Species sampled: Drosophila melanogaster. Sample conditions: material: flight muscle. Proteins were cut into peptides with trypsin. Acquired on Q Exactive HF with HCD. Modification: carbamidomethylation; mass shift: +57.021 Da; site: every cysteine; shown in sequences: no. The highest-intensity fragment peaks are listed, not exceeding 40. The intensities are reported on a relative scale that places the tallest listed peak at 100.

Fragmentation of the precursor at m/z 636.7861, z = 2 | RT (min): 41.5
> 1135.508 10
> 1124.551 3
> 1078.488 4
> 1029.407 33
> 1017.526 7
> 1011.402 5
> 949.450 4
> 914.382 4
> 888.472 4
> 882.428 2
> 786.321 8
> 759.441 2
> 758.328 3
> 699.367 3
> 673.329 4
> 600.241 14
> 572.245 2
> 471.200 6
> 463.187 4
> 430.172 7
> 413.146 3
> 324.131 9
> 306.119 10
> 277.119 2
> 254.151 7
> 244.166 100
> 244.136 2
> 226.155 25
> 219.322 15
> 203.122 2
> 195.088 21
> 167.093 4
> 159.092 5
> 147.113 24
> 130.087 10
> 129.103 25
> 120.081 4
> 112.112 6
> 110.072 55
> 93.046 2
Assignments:
y1 +K 147.113
y2 +P 244.166
y5 +WQD 673.329
y7 +FE 949.450
y8 +E 1078.488
y9 +G 1135.508
b2 +HG 195.088
b3 +E 324.131
b4 +F 471.200
b5 +E 600.241
b6 +W 786.321
b7 +Q 914.382
b8 +D 1029.407
y1-H2O 129.103
y1-NH3 130.087
y2-H2O 226.155
b3-H2O 306.119
b8-H2O 1011.402
a2 167.093
a5 572.245
a6 758.328
internal EF 277.119
internal WQD 430.172
internal GEFE 463.187
imm(H) 110.072
imm(F) 120.081
imm(W) 159.092
Call: HGEFEWQDPK - confident
PTMs: none | Chemical formula: C58H77N15O18 | Calculated mass: 1271.5571 Da | Bonds covered: 9 of 9 | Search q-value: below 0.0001 | Order not shown by the fragments: none